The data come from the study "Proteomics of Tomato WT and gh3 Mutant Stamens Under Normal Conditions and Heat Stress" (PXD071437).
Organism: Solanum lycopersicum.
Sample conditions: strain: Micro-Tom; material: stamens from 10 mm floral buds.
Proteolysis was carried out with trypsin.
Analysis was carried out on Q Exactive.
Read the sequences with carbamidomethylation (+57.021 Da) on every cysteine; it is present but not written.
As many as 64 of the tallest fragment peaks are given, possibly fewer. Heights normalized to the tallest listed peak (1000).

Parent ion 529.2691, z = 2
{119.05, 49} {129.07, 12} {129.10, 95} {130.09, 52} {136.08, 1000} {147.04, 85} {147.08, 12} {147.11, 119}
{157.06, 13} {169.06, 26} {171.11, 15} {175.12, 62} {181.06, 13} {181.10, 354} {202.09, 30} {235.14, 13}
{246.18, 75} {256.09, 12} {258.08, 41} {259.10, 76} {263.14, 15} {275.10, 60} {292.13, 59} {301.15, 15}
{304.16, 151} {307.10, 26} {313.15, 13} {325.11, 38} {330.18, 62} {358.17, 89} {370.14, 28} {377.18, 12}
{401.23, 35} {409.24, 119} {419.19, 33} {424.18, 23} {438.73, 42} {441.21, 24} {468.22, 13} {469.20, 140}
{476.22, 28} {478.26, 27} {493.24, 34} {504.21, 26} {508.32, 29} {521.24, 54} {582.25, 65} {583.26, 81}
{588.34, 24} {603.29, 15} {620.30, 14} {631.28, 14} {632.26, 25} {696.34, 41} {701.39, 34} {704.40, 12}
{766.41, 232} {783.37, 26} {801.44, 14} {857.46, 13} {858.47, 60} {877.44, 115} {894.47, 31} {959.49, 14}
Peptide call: YQGSNVYVK
Assignment confidence: very high
Not ruled out: none
Mods: none; Formula: C48H72N12O15; Calculated monoisotopic mass: 1056.5240 Da; Precursor error: -0.3 ppm; Matched intensity: 55%; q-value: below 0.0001; Residues the ladder does not order: G3-N5
Assigned peaks: y1+ at 147.11; y2+ at 246.18; y3+ at 409.24; y4+ at 508.32; y7+ at 766.41; y8+ at 894.47; b2+ at 292.13; y1-H2O+ at 129.10; y1-NH3+ at 130.09; y8-NH3+ at 877.44; y8-H2O++ at 438.73; b2-NH3+ at 275.10; b6-H2O+ at 631.28; b6-NH3+ at 632.26; internal-VY-CO at 235.14; internal-GSN at 259.10; internal-VY at 263.14; internal-SNV at 301.15; internal-GSNV at 358.17; internal-NVY at 377.18; imm. Y at 136.08